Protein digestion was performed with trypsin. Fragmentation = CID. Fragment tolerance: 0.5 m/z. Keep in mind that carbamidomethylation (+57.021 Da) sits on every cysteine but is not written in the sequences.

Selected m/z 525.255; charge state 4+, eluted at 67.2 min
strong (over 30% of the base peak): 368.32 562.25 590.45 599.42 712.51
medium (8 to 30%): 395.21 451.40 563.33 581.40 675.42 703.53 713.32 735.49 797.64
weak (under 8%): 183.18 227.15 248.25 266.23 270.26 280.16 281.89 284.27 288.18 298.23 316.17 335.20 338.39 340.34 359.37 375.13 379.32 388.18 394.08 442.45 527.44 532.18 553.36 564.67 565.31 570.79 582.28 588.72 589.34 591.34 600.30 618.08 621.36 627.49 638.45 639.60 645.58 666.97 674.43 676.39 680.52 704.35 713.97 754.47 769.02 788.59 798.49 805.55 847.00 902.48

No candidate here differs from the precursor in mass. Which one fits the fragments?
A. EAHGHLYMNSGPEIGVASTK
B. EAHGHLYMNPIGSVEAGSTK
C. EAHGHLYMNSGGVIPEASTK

Select A (EAHGHLYMNSGPEIGVASTK). Number of matched b and y ions: 22 for A, 12 for B and 18 for C.

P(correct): 99%
Assignments:
m/z 248.25: y2+
m/z 335.20: y3+
m/z 395.21: b4+
m/z 451.40: y9++
m/z 532.18: b5+
m/z 562.25: y6+
m/z 563.33: y6+ M+1
m/z 590.45: b11-H2O++
m/z 599.42: b11++
m/z 675.42: y7+
m/z 676.39: y7+ M+1
m/z 703.53: b13-H2O++
m/z 712.51: b13++
m/z 769.02: b14++
m/z 797.64: b15++
m/z 847.00: b16++